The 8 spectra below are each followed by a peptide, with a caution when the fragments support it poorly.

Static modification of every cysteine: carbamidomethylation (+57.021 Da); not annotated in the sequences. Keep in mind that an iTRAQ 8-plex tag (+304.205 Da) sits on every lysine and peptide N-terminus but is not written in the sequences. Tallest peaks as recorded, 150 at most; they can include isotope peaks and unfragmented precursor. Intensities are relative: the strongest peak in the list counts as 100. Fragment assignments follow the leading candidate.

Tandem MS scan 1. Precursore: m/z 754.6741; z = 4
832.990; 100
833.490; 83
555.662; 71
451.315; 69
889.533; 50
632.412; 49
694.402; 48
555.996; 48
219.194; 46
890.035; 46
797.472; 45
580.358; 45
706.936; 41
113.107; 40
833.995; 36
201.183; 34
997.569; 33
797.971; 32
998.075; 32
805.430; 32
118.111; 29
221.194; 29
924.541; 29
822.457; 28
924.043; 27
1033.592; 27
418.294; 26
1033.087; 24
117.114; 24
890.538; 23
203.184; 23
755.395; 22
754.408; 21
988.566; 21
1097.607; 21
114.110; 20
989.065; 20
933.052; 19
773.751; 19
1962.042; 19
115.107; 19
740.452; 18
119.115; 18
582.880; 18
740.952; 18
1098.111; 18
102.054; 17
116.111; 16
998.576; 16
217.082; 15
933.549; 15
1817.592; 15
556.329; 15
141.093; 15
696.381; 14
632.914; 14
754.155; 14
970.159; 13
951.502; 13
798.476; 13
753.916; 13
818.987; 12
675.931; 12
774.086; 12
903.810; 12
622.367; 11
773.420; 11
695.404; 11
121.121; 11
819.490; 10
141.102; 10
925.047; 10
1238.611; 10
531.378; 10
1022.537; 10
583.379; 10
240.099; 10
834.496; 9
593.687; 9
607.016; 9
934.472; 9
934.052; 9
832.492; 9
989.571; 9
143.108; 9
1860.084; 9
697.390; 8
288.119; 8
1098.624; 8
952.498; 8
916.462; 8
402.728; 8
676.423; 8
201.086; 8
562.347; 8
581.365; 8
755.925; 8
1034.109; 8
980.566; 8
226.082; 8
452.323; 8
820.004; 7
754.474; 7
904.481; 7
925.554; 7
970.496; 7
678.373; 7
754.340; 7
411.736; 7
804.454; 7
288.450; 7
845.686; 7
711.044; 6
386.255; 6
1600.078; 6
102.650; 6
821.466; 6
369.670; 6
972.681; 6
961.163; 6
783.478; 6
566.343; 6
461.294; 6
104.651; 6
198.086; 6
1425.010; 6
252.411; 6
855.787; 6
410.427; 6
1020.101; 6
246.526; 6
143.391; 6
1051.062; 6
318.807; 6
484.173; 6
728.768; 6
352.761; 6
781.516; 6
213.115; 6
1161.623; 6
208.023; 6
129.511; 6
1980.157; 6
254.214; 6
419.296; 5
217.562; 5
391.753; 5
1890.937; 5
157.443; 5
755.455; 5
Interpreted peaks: 451.315: y1 +K, 580.358: y2 +E, 694.402: y3 +N, 822.457: y4 +Q, 411.736: y4^2, 951.502: y5 +E, 1022.537: y6 +A, 1238.611: y8 +SE, 418.294: b1 +I, 531.378: b2 +L, 582.880: b5^2 +SNK, 632.412: b6^2 +V, 675.931: b7^2 +S, 740.452: b8^2 +E, 797.472: b9^2 +N, 832.990: b10^2 +A, 889.533: b11^2 +L, 933.052: b12^2 +S, 997.569: b13^2 +E, 1033.087: b14^2 +A, 1097.607: b15^2 +E, 562.347: y2-H2O, 804.454: y4-H2O, 805.430: y4-NH3, 402.728: y4-H2O^2, 934.472: y5-NH3, 924.043: b12-H2O^2, 988.566: b13-H2O^2, 201.086: int EA, 217.082: int SE, 288.119: int SEA, 102.054: immonium E, 113.107: tag reporter, 114.110: tag reporter, 115.107: tag reporter, 116.111: tag reporter, 117.114: tag reporter, 118.111: tag reporter, 119.115: tag reporter, 121.121: tag reporter, 419.296: b1 isotope, 452.323: y1 isotope, 581.365: y2 isotope, 583.379: b5^2 isotope, 632.914: b6^2 isotope, 676.423: b7^2 isotope, 695.404: y3 isotope, 740.952: b8^2 isotope, 797.971: b9^2 isotope, 798.476: b9^2 2nd isotope, 833.490: b10^2 isotope, 833.995: b10^2 2nd isotope, 834.496: b10^2 3rd isotope, 890.035: b11^2 isotope, 890.538: b11^2 2nd isotope, 924.541: b12-H2O^2 isotope, 925.047: b12-H2O^2 2nd isotope, 925.554: b12-H2O^2 3rd isotope, 933.549: b12^2 isotope, 934.052: b12^2 2nd isotope, 952.498: y5 isotope, 989.065: b13-H2O^2 isotope, 989.571: b13-H2O^2 2nd isotope, 998.075: b13^2 isotope, 998.576: b13^2 2nd isotope, 1033.592: b14^2 isotope, 1034.109: b14^2 2nd isotope, 1098.111: b15^2 isotope, 1098.624: b15^2 2nd isotope
Possible identities:
1) ILSNKVSENALSEAEQNEK, 99%

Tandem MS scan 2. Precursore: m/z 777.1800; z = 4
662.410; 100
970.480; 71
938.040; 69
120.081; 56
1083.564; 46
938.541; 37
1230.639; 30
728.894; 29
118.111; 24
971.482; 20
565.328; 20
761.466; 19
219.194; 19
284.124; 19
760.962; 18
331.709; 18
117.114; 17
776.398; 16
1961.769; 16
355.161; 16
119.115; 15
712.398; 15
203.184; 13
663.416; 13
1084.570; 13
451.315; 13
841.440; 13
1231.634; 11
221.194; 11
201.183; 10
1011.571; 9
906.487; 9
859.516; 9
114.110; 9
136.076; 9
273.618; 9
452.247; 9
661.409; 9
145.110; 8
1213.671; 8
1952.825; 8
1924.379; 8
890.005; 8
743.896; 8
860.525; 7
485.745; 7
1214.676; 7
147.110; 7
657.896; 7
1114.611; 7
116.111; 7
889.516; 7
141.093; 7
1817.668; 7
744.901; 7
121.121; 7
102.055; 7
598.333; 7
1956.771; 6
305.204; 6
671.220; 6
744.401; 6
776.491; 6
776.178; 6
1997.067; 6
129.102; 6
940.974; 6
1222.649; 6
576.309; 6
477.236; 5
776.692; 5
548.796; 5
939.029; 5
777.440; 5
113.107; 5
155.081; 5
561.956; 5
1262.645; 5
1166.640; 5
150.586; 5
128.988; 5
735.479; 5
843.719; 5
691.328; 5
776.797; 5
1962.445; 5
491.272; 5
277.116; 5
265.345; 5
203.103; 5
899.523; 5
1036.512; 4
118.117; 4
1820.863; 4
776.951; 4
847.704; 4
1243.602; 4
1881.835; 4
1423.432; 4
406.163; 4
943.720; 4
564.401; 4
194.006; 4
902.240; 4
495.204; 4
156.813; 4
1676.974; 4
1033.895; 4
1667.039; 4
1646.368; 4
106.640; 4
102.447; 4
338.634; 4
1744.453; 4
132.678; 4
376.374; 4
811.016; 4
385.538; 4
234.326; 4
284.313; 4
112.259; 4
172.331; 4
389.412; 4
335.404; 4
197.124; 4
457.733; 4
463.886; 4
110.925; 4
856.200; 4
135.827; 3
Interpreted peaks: 451.315: y1 +K, 662.410: y4 +PGG, 331.709: y4^2, 760.962: y9^2, 889.516: y12^2 +GEA, 938.040: y13^2 +P, 1011.571: y14^2 +F, 452.247: b1 +M[+15.9949], 565.328: b2 +I, 712.398: b3 +F, 841.440: b4 +E, 970.480: b5 +E, 1083.564: b6 +I, 1230.639: b7 +F, 777.440: b4-CH4SO, 906.487: b5-CH4SO, 1166.640: b7-CH4SO, 155.081: int PG, 197.124: int VP, 277.116: int FE, 284.124: int PGE, 355.161: int PGEA, 406.163: int FEE, 859.516: int PEKTV, 102.055: immonium E, 113.107: tag reporter, 114.110: tag reporter, 116.111: tag reporter, 117.114: tag reporter, 118.111: tag reporter, 118.117: tag reporter, 119.115: tag reporter, 121.121: tag reporter, 663.416: y4 isotope, 761.466: y9^2 isotope, 860.525: int PEKTV isotope, 890.005: y12^2 isotope, 938.541: y13^2 isotope, 939.029: y13^2 2nd isotope, 971.482: b5 isotope, 1084.570: b6 isotope, 1231.634: b7 isotope
Possible identities:
1) M[+15.9949]IFEEIFPGEAPEKTVPGGK picked at isotope +1, 99%

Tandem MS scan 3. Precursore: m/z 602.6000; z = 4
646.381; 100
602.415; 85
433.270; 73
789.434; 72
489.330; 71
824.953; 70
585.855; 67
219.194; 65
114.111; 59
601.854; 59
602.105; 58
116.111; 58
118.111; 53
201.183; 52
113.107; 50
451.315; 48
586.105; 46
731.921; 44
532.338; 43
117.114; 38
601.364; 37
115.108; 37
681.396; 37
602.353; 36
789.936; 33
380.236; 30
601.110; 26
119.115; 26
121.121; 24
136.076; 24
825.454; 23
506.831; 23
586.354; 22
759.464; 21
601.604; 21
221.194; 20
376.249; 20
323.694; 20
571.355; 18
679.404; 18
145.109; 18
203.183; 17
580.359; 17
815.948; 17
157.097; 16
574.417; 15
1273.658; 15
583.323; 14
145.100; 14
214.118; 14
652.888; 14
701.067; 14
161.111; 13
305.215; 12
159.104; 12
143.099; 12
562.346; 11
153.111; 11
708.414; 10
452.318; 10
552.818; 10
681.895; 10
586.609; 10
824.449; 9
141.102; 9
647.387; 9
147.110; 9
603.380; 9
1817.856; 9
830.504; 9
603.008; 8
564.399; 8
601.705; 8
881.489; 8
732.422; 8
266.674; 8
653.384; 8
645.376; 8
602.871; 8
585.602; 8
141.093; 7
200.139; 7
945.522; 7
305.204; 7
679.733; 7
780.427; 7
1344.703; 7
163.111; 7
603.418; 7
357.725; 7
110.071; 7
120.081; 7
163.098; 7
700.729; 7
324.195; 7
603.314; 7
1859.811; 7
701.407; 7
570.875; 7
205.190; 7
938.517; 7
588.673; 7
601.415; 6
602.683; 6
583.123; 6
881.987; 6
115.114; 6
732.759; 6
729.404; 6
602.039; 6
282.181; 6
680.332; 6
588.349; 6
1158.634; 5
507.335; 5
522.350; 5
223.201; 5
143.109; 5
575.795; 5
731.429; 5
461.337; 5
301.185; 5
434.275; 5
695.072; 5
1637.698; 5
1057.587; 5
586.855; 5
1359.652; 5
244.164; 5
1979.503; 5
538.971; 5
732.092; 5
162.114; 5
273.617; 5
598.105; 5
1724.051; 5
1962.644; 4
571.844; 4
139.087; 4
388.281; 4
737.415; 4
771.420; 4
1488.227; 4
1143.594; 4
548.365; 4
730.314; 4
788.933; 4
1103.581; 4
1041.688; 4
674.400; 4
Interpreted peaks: 451.315: y1 +K, 580.359: y2 +E, 506.831: y3^2 +K, 571.355: y4^2 +E, 652.888: y5^2 +Y, 681.396: y6^2 +G, 731.921: y7^2 +T, 789.434: y8^2 +D, 824.953: y9^2 +A, 881.489: y10^2 +I, 938.517: y11^2 +N, 433.270: b1 +Q, 532.338: b2 +V, 646.381: b3 +N, 759.464: b4 +I, 830.504: b5 +A, 945.522: b6 +D, 562.346: y2-H2O, 780.427: y8-H2O^2, 815.948: y9-H2O^2, 214.118: int VN, 136.076: immonium Y, 305.215: cleaved tag, 113.107: tag reporter, 114.111: tag reporter, 115.108: tag reporter, 115.114: tag reporter, 116.111: tag reporter, 117.114: tag reporter, 118.111: tag reporter, 119.115: tag reporter, 121.121: tag reporter, 434.275: b1 isotope, 452.318: y1 isotope, 507.335: y3^2 isotope, 647.387: b3 isotope, 653.384: y5^2 isotope, 681.895: y6^2 isotope, 732.422: y7^2 isotope, 789.936: y8^2 isotope, 825.454: y9^2 isotope, 881.987: y10^2 isotope
Possible identities:
1) QVNIADTGYEKEK, 99%

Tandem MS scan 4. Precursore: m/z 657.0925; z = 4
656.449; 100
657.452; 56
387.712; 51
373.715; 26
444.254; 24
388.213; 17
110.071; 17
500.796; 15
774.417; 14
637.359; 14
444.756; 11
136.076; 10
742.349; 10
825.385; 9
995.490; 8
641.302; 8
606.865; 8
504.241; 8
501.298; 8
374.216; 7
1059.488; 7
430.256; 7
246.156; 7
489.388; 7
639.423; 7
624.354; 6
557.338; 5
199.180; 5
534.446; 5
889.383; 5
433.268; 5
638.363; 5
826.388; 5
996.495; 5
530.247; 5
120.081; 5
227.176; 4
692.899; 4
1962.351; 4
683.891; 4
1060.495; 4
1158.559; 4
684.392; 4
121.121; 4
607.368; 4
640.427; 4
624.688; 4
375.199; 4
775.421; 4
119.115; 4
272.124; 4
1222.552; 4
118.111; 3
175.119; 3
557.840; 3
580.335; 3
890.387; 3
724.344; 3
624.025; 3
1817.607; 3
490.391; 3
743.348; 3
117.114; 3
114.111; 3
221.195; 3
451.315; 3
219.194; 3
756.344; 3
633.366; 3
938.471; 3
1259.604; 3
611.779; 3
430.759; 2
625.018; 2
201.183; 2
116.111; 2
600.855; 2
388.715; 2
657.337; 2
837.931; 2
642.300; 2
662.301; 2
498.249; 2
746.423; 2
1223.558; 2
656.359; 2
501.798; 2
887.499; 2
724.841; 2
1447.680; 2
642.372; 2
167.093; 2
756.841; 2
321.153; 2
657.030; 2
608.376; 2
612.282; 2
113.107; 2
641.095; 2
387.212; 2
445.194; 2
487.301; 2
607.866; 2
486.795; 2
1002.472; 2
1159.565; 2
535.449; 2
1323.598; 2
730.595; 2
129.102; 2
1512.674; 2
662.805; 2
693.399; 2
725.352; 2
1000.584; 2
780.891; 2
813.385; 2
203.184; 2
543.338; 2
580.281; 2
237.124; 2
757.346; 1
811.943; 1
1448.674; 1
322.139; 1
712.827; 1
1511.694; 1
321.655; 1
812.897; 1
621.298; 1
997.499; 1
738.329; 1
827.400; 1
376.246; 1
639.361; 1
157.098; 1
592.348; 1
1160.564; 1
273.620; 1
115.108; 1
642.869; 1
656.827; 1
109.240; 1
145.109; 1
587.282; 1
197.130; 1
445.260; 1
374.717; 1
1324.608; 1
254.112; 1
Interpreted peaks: 175.119: y1 +R, 246.156: y2 +A, 375.199: y3 +E, 504.241: y4 +E, 641.302: y5 +H, 321.153: y5^2, 742.349: y6 +T, 889.383: y7 +M[+15.9949], 445.194: y7^2, 1002.472: y8 +I, 1059.488: y9 +G, 530.247: y9^2, 1222.552: y10 +Y, 611.779: y10^2, 1323.598: y11 +T, 662.301: y11^2, 712.827: y12^2 +T, 1511.694: y13 +S, 756.344: y13^2, 812.897: y14^2 +I, 433.268: b1 +Q, 580.335: b2 +F, 637.359: b3 +G, 774.417: b4 +H, 387.712: b4^2, 887.499: b5 +I, 444.254: b5^2, 1000.584: b6 +L, 500.796: b6^2, 557.338: b7^2 +I, 600.855: b8^2 +S, 811.943: b12^2, 724.344: y6-H2O, 825.385: y7-CH4SO, 938.471: y8-CH4SO, 995.490: y9-CH4SO, 498.249: y9-CH4SO^2, 1158.559: y10-CH4SO, 1259.604: y11-CH4SO, 1447.680: y13-CH4SO, 780.891: y14-CH4SO^2, 592.348: b8-NH3^2, 642.372: b9-H2O^2, 692.899: b10-H2O^2, 746.423: a4, 199.180: int IL-CO, 227.176: int IL, 322.139: int TYG, 110.071: immonium H, 136.076: immonium Y, 113.107: tag reporter, 114.111: tag reporter, 115.108: tag reporter, 116.111: tag reporter, 117.114: tag reporter, 118.111: tag reporter, 119.115: tag reporter, 121.121: tag reporter, 321.655: y5^2 isotope, 388.213: b4^2 isotope, 388.715: b4^2 2nd isotope, 444.756: b5^2 isotope, 445.260: b5^2 2nd isotope, 501.298: b6^2 isotope, 501.798: b6^2 2nd isotope, 557.840: b7^2 isotope, 612.282: y10^2 isotope, 638.363: b3 isotope, 639.361: b3 2nd isotope, 642.300: y5 isotope, 642.869: b9-H2O^2 isotope, 662.805: y11^2 isotope, 693.399: b10-H2O^2 isotope, 725.352: y6-H2O isotope, 743.348: y6 isotope, 756.841: y13^2 isotope, 757.346: y13^2 2nd isotope, 775.421: b4 isotope, 813.385: y14^2 isotope, 826.388: y7-CH4SO isotope, 827.400: y7-CH4SO 2nd isotope, 890.387: y7 isotope, 996.495: y9-CH4SO isotope, 997.499: y9-CH4SO 2nd isotope, 1060.495: y9 isotope, 1159.565: y10-CH4SO isotope, 1160.564: y10-CH4SO 2nd isotope, 1223.558: y10 isotope, 1324.608: y11 isotope, 1448.674: y13-CH4SO isotope, 1512.674: y13 isotope
Possible identities:
1) QFGHILISTTYGIM[+15.9949]THEEAR picked at isotope +1, 99%

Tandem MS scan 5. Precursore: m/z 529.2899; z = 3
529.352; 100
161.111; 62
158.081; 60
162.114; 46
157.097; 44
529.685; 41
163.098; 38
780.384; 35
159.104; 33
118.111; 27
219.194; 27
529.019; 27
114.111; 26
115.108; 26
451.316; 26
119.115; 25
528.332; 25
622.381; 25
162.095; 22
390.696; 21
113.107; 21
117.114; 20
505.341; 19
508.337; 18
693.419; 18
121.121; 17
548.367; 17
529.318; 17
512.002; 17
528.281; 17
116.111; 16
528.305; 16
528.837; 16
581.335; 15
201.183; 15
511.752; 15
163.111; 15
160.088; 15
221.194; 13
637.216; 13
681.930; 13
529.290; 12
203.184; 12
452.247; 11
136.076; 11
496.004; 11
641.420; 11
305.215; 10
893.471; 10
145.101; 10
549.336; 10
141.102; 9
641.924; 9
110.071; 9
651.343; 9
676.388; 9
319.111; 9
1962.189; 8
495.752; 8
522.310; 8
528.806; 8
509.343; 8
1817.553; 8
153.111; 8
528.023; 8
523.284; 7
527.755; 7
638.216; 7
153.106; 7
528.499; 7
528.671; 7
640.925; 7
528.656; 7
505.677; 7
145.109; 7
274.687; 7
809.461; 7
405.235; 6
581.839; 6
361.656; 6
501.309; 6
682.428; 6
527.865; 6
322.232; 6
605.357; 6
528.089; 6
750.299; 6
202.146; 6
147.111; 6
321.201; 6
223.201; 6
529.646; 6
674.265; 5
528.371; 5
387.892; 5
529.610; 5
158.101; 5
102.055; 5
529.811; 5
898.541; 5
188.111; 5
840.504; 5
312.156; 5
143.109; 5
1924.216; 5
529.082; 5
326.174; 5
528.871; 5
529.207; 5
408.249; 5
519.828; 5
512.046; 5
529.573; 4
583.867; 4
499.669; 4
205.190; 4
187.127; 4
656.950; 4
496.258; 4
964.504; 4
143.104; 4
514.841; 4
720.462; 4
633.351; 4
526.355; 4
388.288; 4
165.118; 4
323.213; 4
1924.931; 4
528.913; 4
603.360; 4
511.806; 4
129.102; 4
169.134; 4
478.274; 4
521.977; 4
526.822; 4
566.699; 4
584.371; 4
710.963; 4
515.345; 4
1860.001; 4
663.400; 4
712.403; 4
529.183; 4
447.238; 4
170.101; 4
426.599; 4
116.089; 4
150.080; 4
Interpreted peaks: nothing assigned
Possible identities: unassigned

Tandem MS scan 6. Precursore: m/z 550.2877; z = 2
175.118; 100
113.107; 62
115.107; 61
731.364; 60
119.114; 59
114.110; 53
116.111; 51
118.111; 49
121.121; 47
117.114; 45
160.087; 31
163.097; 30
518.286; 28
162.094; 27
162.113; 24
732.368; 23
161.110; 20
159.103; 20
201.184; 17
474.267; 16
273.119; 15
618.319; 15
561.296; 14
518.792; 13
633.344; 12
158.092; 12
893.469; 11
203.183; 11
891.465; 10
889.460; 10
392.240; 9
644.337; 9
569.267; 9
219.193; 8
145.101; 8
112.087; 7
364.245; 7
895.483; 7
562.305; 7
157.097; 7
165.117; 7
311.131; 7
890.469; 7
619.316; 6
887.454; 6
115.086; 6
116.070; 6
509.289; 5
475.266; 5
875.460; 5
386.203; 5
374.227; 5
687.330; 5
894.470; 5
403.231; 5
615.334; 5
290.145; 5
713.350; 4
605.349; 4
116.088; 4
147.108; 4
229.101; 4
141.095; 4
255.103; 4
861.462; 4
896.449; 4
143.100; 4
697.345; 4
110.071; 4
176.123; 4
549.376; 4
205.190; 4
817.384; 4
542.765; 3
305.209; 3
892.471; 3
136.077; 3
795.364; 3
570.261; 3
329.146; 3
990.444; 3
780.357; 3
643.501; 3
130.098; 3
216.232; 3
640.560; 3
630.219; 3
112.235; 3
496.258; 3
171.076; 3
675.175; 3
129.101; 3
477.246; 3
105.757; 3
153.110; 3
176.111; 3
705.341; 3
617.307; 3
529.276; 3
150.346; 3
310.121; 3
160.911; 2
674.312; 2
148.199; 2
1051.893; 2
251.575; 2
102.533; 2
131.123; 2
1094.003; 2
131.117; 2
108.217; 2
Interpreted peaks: 175.118: y1 +R, 290.145: y2 +D, 403.231: y3 +I, 474.267: y4 +A, 561.296: y5 +S, 392.240: b1 +S, 697.345: b4 +M[+15.9949]SA, 158.092: y1-NH3, 273.119: y2-NH3, 386.203: y3-NH3, 644.337: y6-CH4SO, 562.305: b3-CH4SO, 633.344: b4-CH4SO, 861.462: b6-CH4SO, 364.245: a1, 518.286: precursor-CH4SO^2, 112.087: immonium R-NH3, 305.209: cleaved tag, 113.107: tag reporter, 114.110: tag reporter, 115.107: tag reporter, 116.111: tag reporter, 117.114: tag reporter, 118.111: tag reporter, 119.114: tag reporter, 121.121: tag reporter, 176.123: y1 isotope, 475.266: y4 isotope, 518.792: precursor-CH4SO^2 isotope
Possible identities:
1) SM[+15.9949]SAIDR, 99%

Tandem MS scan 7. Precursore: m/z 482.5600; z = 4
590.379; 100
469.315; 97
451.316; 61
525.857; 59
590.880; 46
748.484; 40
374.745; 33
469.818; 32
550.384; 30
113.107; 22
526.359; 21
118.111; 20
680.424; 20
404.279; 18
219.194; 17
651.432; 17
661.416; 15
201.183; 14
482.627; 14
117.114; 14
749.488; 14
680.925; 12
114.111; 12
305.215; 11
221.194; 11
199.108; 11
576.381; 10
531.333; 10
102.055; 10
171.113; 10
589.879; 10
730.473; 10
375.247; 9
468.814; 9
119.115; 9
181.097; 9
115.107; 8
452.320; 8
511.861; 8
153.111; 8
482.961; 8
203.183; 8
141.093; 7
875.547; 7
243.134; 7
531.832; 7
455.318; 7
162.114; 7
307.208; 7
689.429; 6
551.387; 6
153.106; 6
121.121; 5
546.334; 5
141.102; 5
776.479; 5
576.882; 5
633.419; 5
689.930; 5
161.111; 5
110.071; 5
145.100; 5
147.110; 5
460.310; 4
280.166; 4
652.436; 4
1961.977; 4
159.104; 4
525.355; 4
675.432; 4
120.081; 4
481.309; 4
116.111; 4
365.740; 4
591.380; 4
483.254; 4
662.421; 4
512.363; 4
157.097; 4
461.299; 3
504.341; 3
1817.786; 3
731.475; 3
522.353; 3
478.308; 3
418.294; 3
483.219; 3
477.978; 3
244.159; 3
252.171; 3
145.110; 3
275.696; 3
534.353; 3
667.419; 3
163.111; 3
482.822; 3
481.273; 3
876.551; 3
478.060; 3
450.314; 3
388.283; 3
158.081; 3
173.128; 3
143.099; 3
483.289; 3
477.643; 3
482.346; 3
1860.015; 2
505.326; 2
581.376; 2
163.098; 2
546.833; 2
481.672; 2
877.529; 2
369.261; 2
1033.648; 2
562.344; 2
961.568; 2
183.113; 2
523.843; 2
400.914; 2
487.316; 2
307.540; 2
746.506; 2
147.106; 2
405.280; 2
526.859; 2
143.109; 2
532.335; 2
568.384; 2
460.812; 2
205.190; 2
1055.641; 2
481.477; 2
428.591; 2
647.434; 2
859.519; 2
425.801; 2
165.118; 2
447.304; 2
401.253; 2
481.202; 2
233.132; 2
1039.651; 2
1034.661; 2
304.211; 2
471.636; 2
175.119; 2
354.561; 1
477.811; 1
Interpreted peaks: 451.316: y1 +K, 550.384: y2 +V, 275.696: y2^2, 651.432: y3 +T, 748.484: y4 +P, 374.745: y4^2, 877.529: y5 +E, 404.279: b1 +V, 505.326: b2 +T, 469.315: b3^2 +K, 525.857: b4^2 +L, 590.379: b5^2 +E, 689.429: b7^2 +PT, 633.419: y3-H2O, 730.473: y4-H2O, 365.740: y4-H2O^2, 859.519: y5-H2O, 487.316: b2-H2O, 460.310: b3-H2O^2, 581.376: b5-H2O^2, 680.424: b7-H2O^2, 478.060: precursor-H2O^4, 478.308: precursor-NH3^4, 171.113: int PT-CO, 181.097: int PT-H2O, 199.108: int PT, 243.134: int LE, 534.353: int TK, 647.434: int TKL, 675.432: int KLE, 776.479: int TKLE, 102.055: immonium E, 305.215: cleaved tag, 113.107: tag reporter, 114.111: tag reporter, 115.107: tag reporter, 116.111: tag reporter, 117.114: tag reporter, 118.111: tag reporter, 119.115: tag reporter, 121.121: tag reporter, 375.247: y4^2 isotope, 405.280: b1 isotope, 452.320: y1 isotope, 460.812: b3-H2O^2 isotope, 469.818: b3^2 isotope, 526.359: b4^2 isotope, 526.859: b4^2 2nd isotope, 551.387: y2 isotope, 590.880: b5^2 isotope, 591.380: b5^2 2nd isotope, 652.436: y3 isotope, 680.925: b7-H2O^2 isotope, 689.930: b7^2 isotope, 731.475: y4-H2O isotope, 749.488: y4 isotope
Possible identities:
1) VTKLEPTVK, 99%

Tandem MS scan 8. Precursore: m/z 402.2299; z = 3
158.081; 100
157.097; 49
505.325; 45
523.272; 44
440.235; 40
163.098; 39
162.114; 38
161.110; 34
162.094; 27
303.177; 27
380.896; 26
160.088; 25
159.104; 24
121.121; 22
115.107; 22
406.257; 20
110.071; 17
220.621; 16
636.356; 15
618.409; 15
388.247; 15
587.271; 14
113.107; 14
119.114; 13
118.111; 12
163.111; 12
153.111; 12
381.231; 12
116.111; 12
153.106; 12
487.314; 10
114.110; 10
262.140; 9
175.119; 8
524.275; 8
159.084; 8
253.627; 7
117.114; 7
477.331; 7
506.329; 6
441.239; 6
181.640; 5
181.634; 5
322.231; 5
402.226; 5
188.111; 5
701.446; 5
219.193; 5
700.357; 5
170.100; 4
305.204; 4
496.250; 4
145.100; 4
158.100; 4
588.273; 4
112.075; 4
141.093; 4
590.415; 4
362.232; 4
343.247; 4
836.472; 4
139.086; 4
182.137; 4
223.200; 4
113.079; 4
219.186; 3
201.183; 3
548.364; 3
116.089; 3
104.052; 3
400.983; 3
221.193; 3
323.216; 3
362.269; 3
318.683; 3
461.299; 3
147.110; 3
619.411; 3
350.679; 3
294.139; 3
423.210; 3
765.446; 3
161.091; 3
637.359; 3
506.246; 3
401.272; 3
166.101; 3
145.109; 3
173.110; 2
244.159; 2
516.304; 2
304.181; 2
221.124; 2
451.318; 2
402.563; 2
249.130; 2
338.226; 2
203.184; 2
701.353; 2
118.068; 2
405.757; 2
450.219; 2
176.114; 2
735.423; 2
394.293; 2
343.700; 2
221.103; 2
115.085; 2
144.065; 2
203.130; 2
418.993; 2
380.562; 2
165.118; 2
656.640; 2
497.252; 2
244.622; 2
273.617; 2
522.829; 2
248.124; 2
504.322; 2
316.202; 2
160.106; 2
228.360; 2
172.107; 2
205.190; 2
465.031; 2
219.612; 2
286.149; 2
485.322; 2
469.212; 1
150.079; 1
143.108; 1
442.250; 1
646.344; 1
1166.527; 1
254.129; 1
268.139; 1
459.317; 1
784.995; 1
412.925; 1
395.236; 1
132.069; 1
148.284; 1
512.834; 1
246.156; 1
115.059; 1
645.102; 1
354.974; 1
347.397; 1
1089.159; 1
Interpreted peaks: 175.119: y1 +R, 246.156: y2 +A, 303.177: y3 +G, 440.235: y4 +H, 220.621: y4^2, 587.271: y5 +M[+15.9949], 294.139: y5^2, 700.357: y6 +I, 350.679: y6^2, 406.257: b1 +T, 505.325: b2 +V, 618.409: b3 +I, 765.446: b4 +M[+15.9949], 286.149: y3-NH3, 423.210: y4-NH3, 523.272: y5-CH4SO, 262.140: y5-CH4SO^2, 636.356: y6-CH4SO, 318.683: y6-CH4SO^2, 735.423: y7-CH4SO, 487.314: b2-H2O, 701.446: b4-CH4SO, 477.331: a2, 590.415: a3, 380.896: precursor-CH4SO^3, 402.226: precursor^3, 497.252: int VIM[+15.9949]H, 104.052: immonium M, 110.071: immonium H, 113.107: tag reporter, 114.110: tag reporter, 115.107: tag reporter, 116.111: tag reporter, 117.114: tag reporter, 118.111: tag reporter, 119.114: tag reporter, 121.121: tag reporter, 221.124: y4^2 isotope, 304.181: y3 isotope, 381.231: precursor-CH4SO^3 isotope, 402.563: precursor^3 isotope, 441.239: y4 isotope, 442.250: y4 2nd isotope, 506.329: b2 isotope, 524.275: y5-CH4SO isotope, 588.273: y5 isotope, 619.411: b3 isotope, 637.359: y6-CH4SO isotope, 701.353: y6 isotope
Possible identities:
1) TVIM[+15.9949]HGAR, 99%

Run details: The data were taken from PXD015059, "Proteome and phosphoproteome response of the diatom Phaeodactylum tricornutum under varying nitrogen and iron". Species: Phaeodactylum tricornutum. Instrument for these spectra: LTQ Orbitrap Velos.